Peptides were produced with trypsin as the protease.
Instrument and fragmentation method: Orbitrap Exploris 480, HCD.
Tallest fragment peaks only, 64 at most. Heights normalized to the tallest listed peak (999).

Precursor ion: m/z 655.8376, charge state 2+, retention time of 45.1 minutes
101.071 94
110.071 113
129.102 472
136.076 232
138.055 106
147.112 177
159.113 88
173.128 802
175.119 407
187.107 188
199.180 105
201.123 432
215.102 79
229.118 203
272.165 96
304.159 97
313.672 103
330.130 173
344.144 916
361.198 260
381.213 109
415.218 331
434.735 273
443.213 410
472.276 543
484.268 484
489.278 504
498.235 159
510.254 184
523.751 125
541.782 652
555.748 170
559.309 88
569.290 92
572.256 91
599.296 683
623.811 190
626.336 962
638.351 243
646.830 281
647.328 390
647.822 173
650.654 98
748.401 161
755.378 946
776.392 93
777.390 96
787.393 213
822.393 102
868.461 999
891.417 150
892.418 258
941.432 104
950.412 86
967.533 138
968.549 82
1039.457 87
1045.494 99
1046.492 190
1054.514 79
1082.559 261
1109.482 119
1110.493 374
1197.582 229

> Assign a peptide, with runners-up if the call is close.
1. IDDVLEHGKER	secure

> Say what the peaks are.
y7 = 868.461; y5 = 626.336; y6 = 755.378; b3 = 344.144; y10++ = 599.296; y9++ = 541.782; y4 = 489.278; y8++ = 484.268; a2 = 201.123; b4 = 443.213; y1 = 175.119; prec-NH3++ = 647.328; a4 = 415.218; prec-H2O++ = 646.830; y7++ = 434.735; y9 = 1082.559; y10 = 1197.582; b2 = 229.118; int(DV-CO) = 187.107; int(DDV) = 330.130; y8 = 967.533; imm. H = 110.071; y5++ = 313.672; b7 = 822.393; y2 = 304.159; int(DV) = 215.102